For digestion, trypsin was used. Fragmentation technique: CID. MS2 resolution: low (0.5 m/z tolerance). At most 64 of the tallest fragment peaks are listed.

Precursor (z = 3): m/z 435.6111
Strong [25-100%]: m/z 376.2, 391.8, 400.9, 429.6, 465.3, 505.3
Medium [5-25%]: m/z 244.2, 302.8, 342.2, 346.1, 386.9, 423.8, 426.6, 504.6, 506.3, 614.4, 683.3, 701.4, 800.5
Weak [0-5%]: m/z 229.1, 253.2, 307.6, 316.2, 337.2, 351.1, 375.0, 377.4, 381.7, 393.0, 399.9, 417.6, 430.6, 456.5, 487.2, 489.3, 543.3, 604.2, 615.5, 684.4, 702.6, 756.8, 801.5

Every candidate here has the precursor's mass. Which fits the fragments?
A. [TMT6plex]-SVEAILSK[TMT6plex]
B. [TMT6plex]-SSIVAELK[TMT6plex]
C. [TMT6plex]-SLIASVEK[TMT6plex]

[TMT6plex]-SLIASVEK[TMT6plex], option C.

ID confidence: 99%
Matched peaks:
mz,ion
376.2,y1+
505.3,y2+
253.2,y2++
604.2,y3+
302.8,y3++
346.1,y4++
381.7,y5++
543.3,b3+
614.4,b4+
701.4,b5+
351.1,b5++
800.5,b6+
400.9,b6++
465.3,b7++
487.2,y2-H2O+
683.3,b5-H2O+
342.2,b5-H2O++
391.8,b6-H2O++
429.6,parent-H2O+++
377.4,y1+ M+1
506.3,y2+ M+1
615.5,b4+ M+1
684.4,b5-H2O+ M+1
702.6,b5+ M+1
801.5,b6+ M+1